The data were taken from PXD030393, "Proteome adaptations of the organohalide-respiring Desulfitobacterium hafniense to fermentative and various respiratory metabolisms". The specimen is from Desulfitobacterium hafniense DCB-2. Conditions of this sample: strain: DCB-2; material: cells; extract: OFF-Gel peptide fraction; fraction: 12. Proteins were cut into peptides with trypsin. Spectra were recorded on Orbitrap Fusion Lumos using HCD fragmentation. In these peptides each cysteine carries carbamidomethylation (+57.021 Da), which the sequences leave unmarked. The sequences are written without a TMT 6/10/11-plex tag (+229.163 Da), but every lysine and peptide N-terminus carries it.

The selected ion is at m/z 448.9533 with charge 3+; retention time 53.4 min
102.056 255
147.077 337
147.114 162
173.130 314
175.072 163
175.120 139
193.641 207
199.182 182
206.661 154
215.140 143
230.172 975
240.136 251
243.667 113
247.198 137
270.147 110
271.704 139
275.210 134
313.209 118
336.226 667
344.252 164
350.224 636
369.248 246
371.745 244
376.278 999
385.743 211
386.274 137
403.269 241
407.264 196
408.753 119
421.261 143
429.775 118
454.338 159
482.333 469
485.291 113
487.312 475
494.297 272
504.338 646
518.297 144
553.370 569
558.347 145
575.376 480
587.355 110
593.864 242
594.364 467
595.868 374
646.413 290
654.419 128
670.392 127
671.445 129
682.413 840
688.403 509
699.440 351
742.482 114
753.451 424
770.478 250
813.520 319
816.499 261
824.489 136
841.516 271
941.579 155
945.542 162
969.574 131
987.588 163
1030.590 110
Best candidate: RIAEAAQK 0.99
Modified residues: only the fixed ones
Intensity explained: 56%
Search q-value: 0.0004
Protein match: Exonuclease RNase T and DNA polymerase III (Dhaf_2950, B8FYQ0)
Position in protein: 196-203
Taxon: Desulfitobacterium hafniense
Residues the ladder does not order: I2-E4
Labelled peaks:
* 102.056 = imm. E
* 193.641 = b1++
* 230.172 = tag ion
* 350.224 = b4++
* 376.278 = y1
* 385.743 = b5++
* 386.274 = b1
* 421.261 = b6++
* 482.333 = b2-NH3
* 485.291 = b7++
* 487.312 = y2-NH3
* 504.338 = y2
* 553.370 = b3-NH3
* 558.347 = y3-NH3
* 575.376 = y3
* 646.413 = y4
* 671.445 = a4
* 682.413 = b4-NH3
* 699.440 = b4
* 742.482 = a5
* 753.451 = b5-NH3
* 770.478 = b5
* 813.520 = a6
* 824.489 = b6-NH3
* 841.516 = b6
* 941.579 = a7
* 969.574 = b7